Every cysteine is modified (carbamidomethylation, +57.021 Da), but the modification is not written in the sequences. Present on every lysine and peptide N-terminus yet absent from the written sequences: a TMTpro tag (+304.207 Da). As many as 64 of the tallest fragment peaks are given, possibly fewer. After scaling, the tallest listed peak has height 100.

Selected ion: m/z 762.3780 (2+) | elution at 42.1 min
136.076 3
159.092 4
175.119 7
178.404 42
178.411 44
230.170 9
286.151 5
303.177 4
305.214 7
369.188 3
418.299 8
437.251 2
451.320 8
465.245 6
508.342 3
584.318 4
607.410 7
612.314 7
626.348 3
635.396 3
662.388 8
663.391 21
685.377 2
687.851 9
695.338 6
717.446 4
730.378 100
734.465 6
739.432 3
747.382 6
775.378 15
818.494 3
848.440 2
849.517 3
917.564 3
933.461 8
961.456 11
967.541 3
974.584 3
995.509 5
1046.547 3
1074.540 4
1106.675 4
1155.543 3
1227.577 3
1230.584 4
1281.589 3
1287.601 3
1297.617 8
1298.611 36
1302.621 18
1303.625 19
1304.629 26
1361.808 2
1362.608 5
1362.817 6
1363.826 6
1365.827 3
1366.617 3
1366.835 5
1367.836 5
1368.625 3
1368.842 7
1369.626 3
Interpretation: CFYWLM[+15.9949]QR (prob. 90%)
Chemical formula: C64[13C]7H103N15[15N]2O16S2
Share of listed intensity explained: 35%
Backbone bonds with an ion: 7 of 7
Source protein: Actin-related protein 8 (ACTR8, Q9H981)
Neutral mass: 1522.741 Da
Residues the ladder does not order: none
Identified fragments: 175.119 is y1; 303.177 is y2; 465.245 is b1; 612.314 is b2; 775.378 is b3; 961.456 is b4; 1074.540 is b5; 286.151 is y2-NH3; 685.377 is y5-CH4SO; 848.440 is y6-CH4SO; 995.509 is y7-CH4SO; 437.251 is a1; 584.318 is a2; 747.382 is a3; 933.461 is a4; 1046.547 is a5; 730.378 is prec-CH4SO++; 136.076 is imm. Y; 159.092 is imm. W; 305.214 is cleaved tag

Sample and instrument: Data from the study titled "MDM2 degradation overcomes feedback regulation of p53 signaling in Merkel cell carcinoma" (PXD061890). Species of origin: Homo sapiens. The digest was prepared with trypsin. The fragmentation method was HCD, and the measurements were made on Orbitrap Fusion Lumos.